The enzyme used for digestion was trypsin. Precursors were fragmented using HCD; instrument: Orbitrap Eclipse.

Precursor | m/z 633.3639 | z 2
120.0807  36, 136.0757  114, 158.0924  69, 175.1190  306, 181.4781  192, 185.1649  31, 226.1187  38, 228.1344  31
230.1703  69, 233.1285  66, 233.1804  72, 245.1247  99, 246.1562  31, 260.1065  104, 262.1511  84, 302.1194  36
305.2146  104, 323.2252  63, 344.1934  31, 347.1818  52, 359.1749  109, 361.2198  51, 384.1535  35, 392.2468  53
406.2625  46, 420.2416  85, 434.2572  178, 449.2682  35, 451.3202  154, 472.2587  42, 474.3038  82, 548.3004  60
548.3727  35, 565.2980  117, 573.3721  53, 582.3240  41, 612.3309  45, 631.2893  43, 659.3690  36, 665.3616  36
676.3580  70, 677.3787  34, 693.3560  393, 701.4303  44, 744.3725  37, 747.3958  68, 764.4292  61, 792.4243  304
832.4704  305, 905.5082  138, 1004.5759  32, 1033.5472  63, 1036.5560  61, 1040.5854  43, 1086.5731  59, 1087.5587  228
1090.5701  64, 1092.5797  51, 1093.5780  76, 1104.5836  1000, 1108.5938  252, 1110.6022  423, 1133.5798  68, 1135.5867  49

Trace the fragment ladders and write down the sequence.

Precursor: m/z 633.3639; charge: 2+; neutral mass: 1264.713 Da.

y series read C-terminus first; origin at water plus a proton (19.018):
y1 175.1190: +156.1012 = R
y2 262.1511: +87.0321 = S
y3 361.2198: +99.0687 = V
y4 474.3038: +113.0840 = L/I
y5 573.3721: +99.0683 = V
y6 701.4303: +128.0582 = Q
y7 832.4704: +131.0401 = M
From the last y ion up to MH+: 433.25 = E with the terminal +304.21

b ions, from the N-terminus, starting at a proton (1.007):
b1 434.2572: +433.2499 = E with the terminal +304.21
b2 565.2980: +131.0408 = M
b3 693.3560: +128.0580 = Q
b4 792.4243: +99.0683 = V
b5 905.5082: +113.0839 = L/I
b6 1004.5759: +99.0677 = V
Going from the last b ion to the whole peptide (MH+ minus water): 243.13 = a gap consistent with R + S

Matched to [+304.2071]-EMQVLVSR, 1264.713 Da calc. The mass differences alone cannot distinguish L from I.

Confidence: confident, 99%
Peak labels: {"158.0924": "y1-NH3", "175.1190": "y1", "245.1247": "y2-NH3", "262.1511": "y2", "305.2146": "tag ion", "344.1934": "y3-NH3", "359.1749": "internal MQV", "361.2198": "y3", "406.2625": "a1", "434.2572": "b1", "472.2587": "internal MQVL", "474.3038": "y4", "565.2980": "b2", "573.3721": "y5", "665.3616": "a3", "693.3560": "b3", "701.4303": "y6", "764.4292": "a4", "792.4243": "b4", "832.4704": "y7", "905.5082": "b5", "1004.5759": "b6"}